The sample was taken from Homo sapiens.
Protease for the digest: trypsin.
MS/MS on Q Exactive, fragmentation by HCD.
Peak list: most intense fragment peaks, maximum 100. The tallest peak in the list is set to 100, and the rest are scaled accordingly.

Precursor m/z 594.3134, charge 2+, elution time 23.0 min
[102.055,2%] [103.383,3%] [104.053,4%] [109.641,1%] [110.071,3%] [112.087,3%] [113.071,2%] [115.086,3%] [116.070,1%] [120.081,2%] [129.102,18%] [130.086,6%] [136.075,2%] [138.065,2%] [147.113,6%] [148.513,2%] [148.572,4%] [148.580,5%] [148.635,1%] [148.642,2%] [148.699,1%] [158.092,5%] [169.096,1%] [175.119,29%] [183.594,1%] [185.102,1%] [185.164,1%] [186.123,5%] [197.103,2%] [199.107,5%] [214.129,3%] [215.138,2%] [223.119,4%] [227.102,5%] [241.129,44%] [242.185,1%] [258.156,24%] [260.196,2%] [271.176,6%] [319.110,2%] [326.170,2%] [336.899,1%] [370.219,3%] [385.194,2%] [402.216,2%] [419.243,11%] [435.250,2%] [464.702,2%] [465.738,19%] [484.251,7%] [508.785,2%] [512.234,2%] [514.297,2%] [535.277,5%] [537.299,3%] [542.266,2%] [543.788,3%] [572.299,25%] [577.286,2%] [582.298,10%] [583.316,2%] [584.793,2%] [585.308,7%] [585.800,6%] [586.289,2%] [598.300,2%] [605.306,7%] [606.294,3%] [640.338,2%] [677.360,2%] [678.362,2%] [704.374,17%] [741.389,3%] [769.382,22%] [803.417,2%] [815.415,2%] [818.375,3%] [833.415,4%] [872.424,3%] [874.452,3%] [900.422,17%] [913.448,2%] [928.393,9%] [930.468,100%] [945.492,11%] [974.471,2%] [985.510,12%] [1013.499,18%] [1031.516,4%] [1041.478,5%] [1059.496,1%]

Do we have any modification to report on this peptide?
No, none to report.

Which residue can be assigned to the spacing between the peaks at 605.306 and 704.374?
For a gap of 99.068, the match is valine (V), with residue mass 99.068.

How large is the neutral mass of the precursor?
It comes to 1186.612 Da, via (m/z − 1.00728) × 2.

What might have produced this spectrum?
TRPEVGEMLR (0.99)

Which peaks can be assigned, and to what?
{"175.119": "y(1)", "419.243": "y(3)", "605.306": "y(5)", "704.374": "y(6)", "833.415": "y(7)", "930.468": "y(8)", "465.738": "y(8)^2", "543.788": "y(9)^2", "258.156": "b(2)", "484.251": "b(4)", "583.316": "b(5)", "640.338": "b(6)", "769.382": "b(7)", "385.194": "b(7)^2", "900.422": "b(8)", "1013.499": "b(9)", "158.092": "y(1)-NH3", "271.176": "y(2)-NH3", "402.216": "y(3)-NH3", "913.448": "y(8)-NH3", "535.277": "y(9)-NH3^2", "241.129": "b(2)-NH3", "741.389": "a(7)", "872.424": "a(8)", "985.510": "a(9)", "585.308": "p-H2O^2", "585.800": "p-NH3^2", "199.107": "int(PE-CO)", "227.102": "int(PE)", "326.170": "int(PEV)", "512.234": "int(PEVGE)", "102.055": "Imm-E", "104.053": "Imm-M", "112.087": "Imm-R-NH3"}